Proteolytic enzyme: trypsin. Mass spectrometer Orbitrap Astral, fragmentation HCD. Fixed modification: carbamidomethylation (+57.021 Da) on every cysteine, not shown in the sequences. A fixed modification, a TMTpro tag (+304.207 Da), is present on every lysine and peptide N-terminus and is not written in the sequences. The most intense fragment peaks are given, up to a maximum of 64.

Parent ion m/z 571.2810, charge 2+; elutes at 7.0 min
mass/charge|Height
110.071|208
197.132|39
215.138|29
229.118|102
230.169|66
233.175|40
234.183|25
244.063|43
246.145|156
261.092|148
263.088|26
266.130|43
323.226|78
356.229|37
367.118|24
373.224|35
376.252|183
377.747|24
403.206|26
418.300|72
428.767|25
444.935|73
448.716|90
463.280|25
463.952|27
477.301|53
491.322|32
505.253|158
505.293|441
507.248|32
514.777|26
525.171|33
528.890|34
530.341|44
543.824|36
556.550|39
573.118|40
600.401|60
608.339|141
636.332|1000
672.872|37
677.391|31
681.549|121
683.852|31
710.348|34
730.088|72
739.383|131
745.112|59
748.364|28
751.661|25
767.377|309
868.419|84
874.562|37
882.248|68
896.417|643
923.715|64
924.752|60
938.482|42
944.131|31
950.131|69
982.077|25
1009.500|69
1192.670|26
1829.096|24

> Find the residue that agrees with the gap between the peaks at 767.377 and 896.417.
The residue mass of glutamate (E) is 129.043, which matches the gap of 129.040.

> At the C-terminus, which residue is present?
Asparagine, written N.

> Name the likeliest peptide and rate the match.
1) AEMMELN (0.98)

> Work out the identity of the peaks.
mz,ion
246.145,y2
376.252,b1
505.293,b2
636.332,b3
767.377,b4
896.417,b5
1009.500,b6
229.118,y2-NH3
477.301,a2
608.339,a3
739.383,a4
868.419,a5
261.092,int EM
263.088,int MM

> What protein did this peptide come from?
Glial fibrillary acidic protein (GFAP, P14136), residues 71 to 77.

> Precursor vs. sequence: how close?
Compared with the calculated m/z (571.2813), the error amounts to -0.5 ppm.